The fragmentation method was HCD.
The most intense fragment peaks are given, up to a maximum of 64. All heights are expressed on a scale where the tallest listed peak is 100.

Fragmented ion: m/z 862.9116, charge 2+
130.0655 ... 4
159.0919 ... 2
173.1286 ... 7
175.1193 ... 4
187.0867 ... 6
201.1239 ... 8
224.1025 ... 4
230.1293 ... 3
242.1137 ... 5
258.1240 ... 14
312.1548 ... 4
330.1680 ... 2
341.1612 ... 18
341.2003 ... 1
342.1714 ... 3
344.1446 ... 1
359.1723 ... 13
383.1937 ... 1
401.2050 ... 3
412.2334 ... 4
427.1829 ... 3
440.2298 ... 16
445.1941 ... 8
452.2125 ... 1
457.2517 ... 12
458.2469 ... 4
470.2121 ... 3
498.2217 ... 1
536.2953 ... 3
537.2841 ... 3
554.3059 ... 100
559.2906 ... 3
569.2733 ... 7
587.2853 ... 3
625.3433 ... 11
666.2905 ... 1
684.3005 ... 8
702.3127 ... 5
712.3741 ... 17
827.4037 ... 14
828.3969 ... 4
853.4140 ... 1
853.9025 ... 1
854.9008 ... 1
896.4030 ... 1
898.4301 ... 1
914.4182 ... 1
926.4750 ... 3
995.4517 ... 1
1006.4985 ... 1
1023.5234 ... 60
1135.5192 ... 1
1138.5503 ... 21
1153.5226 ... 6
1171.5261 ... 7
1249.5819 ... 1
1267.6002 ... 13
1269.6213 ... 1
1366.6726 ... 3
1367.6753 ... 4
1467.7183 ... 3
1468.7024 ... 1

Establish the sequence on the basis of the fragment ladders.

The uncharged mass of the precursor at m/z 862.9116 (2+) is 1723.809 Da.

Stepping through the y ions from the C-terminus, beginning from water plus a proton (19.018):
y1 175.1193: +156.1015 = R
y 457.2517: +282.1324 = an unresolved gap
y 554.3059: +97.0542 = P
y 625.3433: +71.0374 = A
y 712.3741: +87.0308 = S
y 827.4037: +115.0296 = D
y 926.4750: +99.0713 = V
y 1023.5234: +97.0484 = P
y 1138.5503: +115.0269 = D
y 1267.6002: +129.0499 = E
y 1366.6726: +99.0724 = V
y 1467.7183: +101.0457 = T
Remaining mass between the last y ion and MH+: 257.10 = a gap that fits A + W, or C(+57.02) + P, or E + Q (order open)

Series: b; read from: N-terminus; start: a proton (1.007):
b2 258.1240: +257.1167 = a gap that fits A + W, or E + Q (order open)
b3 359.1723: +101.0483 = T
b4 458.2469: +99.0746 = V
b5 587.2853: +129.0384 = E
b6 702.3127: +115.0274 = D
b8 898.4301: +196.1174 = a gap that fits P + V (order open)
b 1171.5261: +273.0960 = a gap that fits C(+57.02) + L/I, or S + W (order open)

Putting the steps together: [257.1167 Da]TVEDPVDSAP[282.1324 Da]R. This is not a full sequence.

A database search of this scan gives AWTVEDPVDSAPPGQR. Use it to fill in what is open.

AW weighs 257.116, for the gap of 257.1167.
PGQ weighs 282.133, for the gap of 282.1324.
Whole peptide: calculated 1723.817 Da, measured 1723.809.

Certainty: fairly high, 90%
What each peak is:
554.3059 → y5
1023.5234 → y10
1138.5503 → y11
341.1612 → b3-H2O
712.3741 → y7
440.2298 → b4-H2O
827.4037 → y8
258.1240 → b2
1267.6002 → y12
359.1723 → b3
457.2517 → y4
625.3433 → y6
445.1941 → internal-TVED
201.1239 → internal-TV
684.3005 → b6-H2O
1171.5261 → b11
173.1286 → internal-TV-CO
569.2733 → b5-H2O
1153.5226 → b11-H2O
702.3127 → b6
312.1548 → internal-DPV
458.2469 → b4
1367.6753 → y13 M+1
175.1193 → y1
230.1293 → a2
427.1829 → internal-DPVD
587.2853 → b5
537.2841 → y5-NH3
1366.6726 → y13
1467.7183 → y14
559.2906 → a5
926.4750 → y9
159.0919 → immonium W
330.1680 → internal-TVE
898.4301 → b8
344.1446 → internal-VED
995.4517 → b9-H2O
1006.4985 → y10-NH3
1249.5819 → y12-H2O
853.9025 → precursor-H2O^2